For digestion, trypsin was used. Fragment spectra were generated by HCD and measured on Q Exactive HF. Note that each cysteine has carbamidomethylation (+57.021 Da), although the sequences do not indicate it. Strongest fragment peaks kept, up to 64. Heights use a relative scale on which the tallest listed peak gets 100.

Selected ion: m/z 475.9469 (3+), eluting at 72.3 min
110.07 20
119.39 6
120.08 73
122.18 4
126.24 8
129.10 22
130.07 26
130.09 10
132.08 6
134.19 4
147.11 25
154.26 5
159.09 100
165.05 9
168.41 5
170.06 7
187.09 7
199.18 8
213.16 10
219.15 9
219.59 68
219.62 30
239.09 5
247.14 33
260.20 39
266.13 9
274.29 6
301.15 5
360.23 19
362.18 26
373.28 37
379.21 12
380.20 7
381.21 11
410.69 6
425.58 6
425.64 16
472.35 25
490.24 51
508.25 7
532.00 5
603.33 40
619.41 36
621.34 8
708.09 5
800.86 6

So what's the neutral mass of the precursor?
M = (m/z − 1.00728) × 3 = 1424.819 Da.

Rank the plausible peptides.
ELHQLWFVLLK
Certainty: 99%

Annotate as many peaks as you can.
147.11 is y1; 260.20 is y2; 373.28 is y3; 472.35 is y4; 619.41 is y5; 380.20 is b3; 508.25 is b4; 621.34 is b5; 129.10 is y1-H2O; 130.09 is y1-NH3; 362.18 is b3-H2O; 490.24 is b4-H2O; 603.33 is b5-H2O; 213.16 is int. VL; 219.15 is int. FV-CO; 247.14 is int. FV; 266.13 is int. HQ; 360.23 is int. FVL; 379.21 is int. LHQ; 110.07 is H immonium; 120.08 is F immonium; 159.09 is W immonium

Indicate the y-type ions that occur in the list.
y1, y2, y3, y4 and y5.